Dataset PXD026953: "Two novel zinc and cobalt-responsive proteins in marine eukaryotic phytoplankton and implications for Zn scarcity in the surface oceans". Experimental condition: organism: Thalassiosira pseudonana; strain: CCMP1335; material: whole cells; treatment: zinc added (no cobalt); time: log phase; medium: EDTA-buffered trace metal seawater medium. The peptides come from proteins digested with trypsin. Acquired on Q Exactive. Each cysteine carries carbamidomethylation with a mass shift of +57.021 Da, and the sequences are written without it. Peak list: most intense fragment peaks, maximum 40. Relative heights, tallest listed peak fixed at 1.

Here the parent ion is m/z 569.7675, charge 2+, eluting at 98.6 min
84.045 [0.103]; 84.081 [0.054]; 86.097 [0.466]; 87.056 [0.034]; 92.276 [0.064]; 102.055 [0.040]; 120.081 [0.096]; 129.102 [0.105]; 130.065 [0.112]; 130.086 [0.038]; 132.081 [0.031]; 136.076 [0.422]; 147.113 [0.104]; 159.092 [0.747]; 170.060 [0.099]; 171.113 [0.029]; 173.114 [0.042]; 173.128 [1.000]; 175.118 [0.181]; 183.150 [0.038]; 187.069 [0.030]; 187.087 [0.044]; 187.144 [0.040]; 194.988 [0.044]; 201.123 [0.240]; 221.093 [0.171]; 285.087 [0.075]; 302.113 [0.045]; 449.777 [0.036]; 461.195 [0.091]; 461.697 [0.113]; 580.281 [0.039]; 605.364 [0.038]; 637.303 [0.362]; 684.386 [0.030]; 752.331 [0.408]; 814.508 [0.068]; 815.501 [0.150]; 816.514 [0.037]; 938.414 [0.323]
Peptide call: SLWDGGNAYR
Probability: 99%
Modified residues: none; Calculated monoisotopic mass: 1137.5203 Da; Share of listed intensity explained: 70%; Bonds covered: 5 of 9; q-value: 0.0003; Source protein: CobW C-terminal domain-containing protein (THAPSDRAFT_3054, B8BW41); Position in protein: 357-366
Peak annotations:
mz,ion
86.10,imm L/I
87.06,imm N
136.08,imm Y
159.09,imm W
173.13,a2
175.12,y1
201.12,b2
302.11,WD internal
461.20,y8-NH3++
580.28,y5
637.30,y6
752.33,y7
938.41,y8